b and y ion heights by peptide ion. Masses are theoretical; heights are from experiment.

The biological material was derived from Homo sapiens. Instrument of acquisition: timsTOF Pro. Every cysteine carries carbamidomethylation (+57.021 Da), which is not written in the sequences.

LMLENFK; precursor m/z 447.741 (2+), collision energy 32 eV
1) '245.13','100' (b2)
2) '537.27','58' (y4)
3) '408.22','47' (y3)
4) '781.39','47' (y6)
5) '487.26','39' (b4)

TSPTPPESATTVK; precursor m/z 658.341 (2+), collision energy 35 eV
1) '735.39','100' (y7)
2) '929.49','96' (y9)
3) '448.28','84' (y4)
4) '1127.59','69' (y11)
5) '606.35','67' (y6)
6) '832.44','59' (y8)
7) '1030.54','55' (y10)

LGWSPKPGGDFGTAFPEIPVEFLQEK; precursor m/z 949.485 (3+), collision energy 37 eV
1) '995.49','100' (b10)
2) '686.34','90' (b14(2+))
3) '759.87','62' (b15(2+))
4) '929.46','47' (b18(2+))
5) '989.53','29' (y8)
6) '738.39','28' (y12(2+))
7) '1328.71','13' (y11)

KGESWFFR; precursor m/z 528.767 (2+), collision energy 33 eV
1) '928.43','100' (y7)
2) '322.19','87' (y2)
3) '742.37','54' (y5)
4) '655.34','46' (y4)
5) '871.41','37' (y6)

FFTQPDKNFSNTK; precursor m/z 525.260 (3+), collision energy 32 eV
1) '1050.52','100' (y9)
2) '449.24','98' (y4)
3) '525.76','78' (y9(2+))
4) '362.20','69' (y3)
5) '713.85','64' (y12(2+))
6) '524.25','63' (b4)
7) '838.44','49' (y7)
8) '640.32','45' (y11(2+))
9) '710.35','41' (y6)
10) '1178.58','34' (y10)
11) '596.30','29' (y5)
12) '953.47','29' (y8)
13) '396.19','7' (b3)
14) '714.33','7' (b12(2+))

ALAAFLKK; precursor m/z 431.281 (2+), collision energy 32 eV
1) '677.43','100' (y6)
2) '606.40','61' (y5)
3) '275.21','41' (y2)
4) '535.36','34' (y4)
5) '388.29','32' (y3)

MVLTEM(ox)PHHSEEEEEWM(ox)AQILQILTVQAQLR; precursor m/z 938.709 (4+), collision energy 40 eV
1) '815.47','100' (y7)
2) '1114.95','100' (b18(2+))
3) '487.30','79' (y4)
4) '1178.98','78' (b19(2+))
5) '615.36','68' (y5)
6) '1235.52','65' (b20(2+))
7) '928.56','63' (y8)
8) '416.26','62' (y3)
9) '1169.70','56' (y10)
10) '1041.64','45' (y9)
11) '698.44','40' (y12(2+))
12) '574.29','32' (b5)
13) '1282.78','30' (y11)
14) '521.32','9' (y9(2+))

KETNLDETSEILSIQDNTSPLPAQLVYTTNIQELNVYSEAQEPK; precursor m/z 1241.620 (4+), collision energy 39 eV
1) '572.30','100' (y5)
2) '373.21','88' (y3)
3) '1050.51','82' (y9)
4) '244.17','78' (y2)
5) '767.87','77' (y13(2+))
6) '1165.07','77' (b21(2+))
7) '701.35','72' (y6)
8) '788.38','72' (y7)
9) '1423.23','70' (y25(2+))
10) '1164.55','69' (y10)
11) '1466.75','69' (y26(2+))
12) '501.27','65' (y4)
13) '1249.12','63' (b23(2+))
14) '951.44','62' (y8)
15) '1016.49','54' (b18(2+))
16) '908.94','49' (b16(2+))
17) '630.80','41' (b11(2+))
18) '931.44','41' (b8)
19) '703.84','20' (y12(2+))
20) '1260.60','10' (b11)

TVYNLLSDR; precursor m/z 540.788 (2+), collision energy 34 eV
1) '377.18','100' (y3)
2) '880.45','85' (y7)
3) '717.39','73' (y6)
4) '490.26','50' (y4)
5) '603.35','50' (y5)
6) '979.52','15' (y8)

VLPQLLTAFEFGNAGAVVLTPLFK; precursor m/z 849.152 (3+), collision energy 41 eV
1) '294.18','100' (y2)
2) '916.59','90' (y8)
3) '551.36','56' (b5)
4) '1044.65','44' (y10)
5) '817.52','30' (y7)

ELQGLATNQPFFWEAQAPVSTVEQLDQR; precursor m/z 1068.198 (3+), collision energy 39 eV
1) '636.33','100' (y11(2+))
2) '671.85','85' (y12(2+))
3) '788.39','79' (y6)
4) '771.40','66' (y14(2+))
5) '928.96','59' (y16(2+))
6) '303.18','57' (y2)
7) '1199.61','53' (b11)
8) '541.30','43' (b5)
9) '418.20','43' (y3)
10) '1075.54','40' (y9)
11) '955.48','39' (b9)
12) '988.51','37' (y8)
13) '713.38','37' (b7)
14) '612.34','36' (b6)
15) '1346.67','36' (b12)
16) '1271.66','26' (y11)
17) '827.43','18' (b8)
18) '1342.70','14' (y12)
19) '371.19','8' (b3)
20) '1470.75','7' (y13)
21) '1541.79','7' (y14)

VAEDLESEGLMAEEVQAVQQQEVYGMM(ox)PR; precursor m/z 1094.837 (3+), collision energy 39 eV
1) '607.27','100' (y5)
2) '1043.49','81' (b10)
3) '627.78','65' (y10(2+))
4) '770.33','50' (y6)
5) '1174.53','49' (b11)
6) '998.44','47' (y8)
7) '691.81','46' (y11(2+))
8) '272.17','45' (y2)
9) '657.31','44' (b6)
10) '954.95','43' (y16(2+))
11) '528.27','42' (b5)
12) '1019.47','41' (y17(2+))
13) '930.41','39' (b9)
14) '840.90','37' (y14(2+))
15) '873.38','37' (b8)
16) '419.21','35' (y3)
17) '1245.57','34' (b12)
18) '1054.99','32' (y18(2+))
19) '1374.61','30' (b13)
20) '1126.50','26' (y9)
21) '744.34','25' (b7)
22) '1503.65','25' (b14)
23) '869.40','24' (y7)
24) '1382.62','19' (y11)
25) '741.35','5' (y12(2+))